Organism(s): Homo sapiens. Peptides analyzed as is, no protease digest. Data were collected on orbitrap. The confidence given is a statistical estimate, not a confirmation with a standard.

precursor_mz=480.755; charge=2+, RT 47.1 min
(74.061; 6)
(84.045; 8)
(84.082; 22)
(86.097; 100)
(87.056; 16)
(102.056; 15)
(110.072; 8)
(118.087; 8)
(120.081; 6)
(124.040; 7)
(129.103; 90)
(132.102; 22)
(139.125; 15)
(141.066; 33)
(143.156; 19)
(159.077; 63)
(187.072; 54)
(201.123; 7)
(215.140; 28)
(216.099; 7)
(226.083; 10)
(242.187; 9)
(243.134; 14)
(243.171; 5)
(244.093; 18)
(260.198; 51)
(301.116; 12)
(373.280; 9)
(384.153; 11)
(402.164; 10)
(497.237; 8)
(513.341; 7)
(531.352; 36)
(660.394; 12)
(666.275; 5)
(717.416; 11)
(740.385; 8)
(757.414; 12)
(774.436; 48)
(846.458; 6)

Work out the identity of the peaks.
132.10 is y1, 260.20 is y2, 373.28 is y3, 531.35 is y5, 660.39 is y6, 774.44 is y7, 187.07 is b2, 301.12 is b3, 242.19 is y2-H2O, 243.17 is y2-NH3, 513.34 is y5-H2O, 757.41 is y7-NH3, 159.08 is a2, 215.14 is int TI, 216.10 is int EN-CO, 226.08 is int EN-H2O, 244.09 is int EN, 402.16 is int NEGT, 74.06 is T immonium, 84.05 is E-H2O immonium, 84.08 is K-NH3 immonium, 86.10 is L/I immonium, 87.06 is N immonium, 102.06 is E immonium

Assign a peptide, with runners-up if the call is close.
GENEGTIKI
Probability correct: 0.99

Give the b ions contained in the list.
b2 and b3.

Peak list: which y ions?
y1, y2, y3, y5, y6 and y7.

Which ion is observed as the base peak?
The ion observed at m/z 86.097 is L/I immonium. It represents the immonium ion of leucine or isoleucine.

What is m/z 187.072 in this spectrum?
The ion b2 gives the peak at m/z 187.072; it corresponds to the first 2 residues (GE), charge 1+.